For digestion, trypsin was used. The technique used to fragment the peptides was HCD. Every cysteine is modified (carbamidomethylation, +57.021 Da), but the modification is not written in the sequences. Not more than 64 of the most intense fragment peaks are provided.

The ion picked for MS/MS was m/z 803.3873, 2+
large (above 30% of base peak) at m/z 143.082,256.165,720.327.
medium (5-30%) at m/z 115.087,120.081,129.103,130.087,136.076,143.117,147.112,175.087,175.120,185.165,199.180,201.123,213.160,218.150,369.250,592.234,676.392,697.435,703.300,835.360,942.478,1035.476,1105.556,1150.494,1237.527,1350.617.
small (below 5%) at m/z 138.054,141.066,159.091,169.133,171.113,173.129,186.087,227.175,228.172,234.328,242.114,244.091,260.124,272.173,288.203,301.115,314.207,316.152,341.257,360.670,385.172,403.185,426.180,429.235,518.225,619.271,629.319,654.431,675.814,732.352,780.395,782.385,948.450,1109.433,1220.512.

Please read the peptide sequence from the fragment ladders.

From precursor m/z 803.3873 and charge 2+, the neutral mass comes to 1604.760 Da.

The y-ion series, read from the C-terminus, with a start of 19.018 (water plus a proton):
y1 147.112: +128.094 = K
y 720.327: +573.215 = a stretch of undetermined residues
y 835.360: +115.033 = D
y 948.450: +113.090 = L/I
y 1035.476: +87.026 = S
y 1150.494: +115.018 = D
y 1237.527: +87.033 = S
y 1350.617: +113.090 = L/I
Subtracting the last y ion from MH+: 255.15 = a gap, perhaps R + V

b-ion ladder, read starting at the N-terminus, from a single proton (1.007):
b 143.082: +142.075 = maybe A + A
b 256.165: +113.083 = L/I
b 369.250: +113.085 = L/I

Reading, N- to C-terminus: {142.075}LLSDSLD{573.215}K (unresolved stretches are given as masses). I and L are not distinguished.

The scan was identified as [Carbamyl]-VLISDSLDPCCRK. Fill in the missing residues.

- [Carbamyl]-V: calculated 142.074, observed 142.075
- PC[Carbamidomethyl]C[Carbamidomethyl]R: calculated 573.215, observed 573.215
The peptide's calculated mass is 1604.765 Da.

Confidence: 99%
Matched peaks: 115.087 -> a(1), 129.103 -> y(1)-H2O, 130.087 -> y(1)-NH3, 143.082 -> b(1), 147.112 -> y(1), 173.129 -> int. IS-CO, 199.180 -> int. LI-CO, 201.123 -> int. IS, 227.175 -> int. LI, 228.172 -> a(2), 256.165 -> b(2), 314.207 -> int. LIS, 316.152 -> int. ISD, 341.257 -> a(3), 369.250 -> b(3), 403.185 -> int. ISDS, 429.235 -> int. LISD, 619.271 -> y(10)(2+), 675.814 -> y(11)(2+), 703.300 -> y(5)-NH3, 720.327 -> y(5), 732.352 -> y(12)(2+), 835.360 -> y(6), 948.450 -> y(7), 1035.476 -> y(8), 1150.494 -> y(9), 1220.512 -> y(10)-NH3, 1237.527 -> y(10), 1350.617 -> y(11)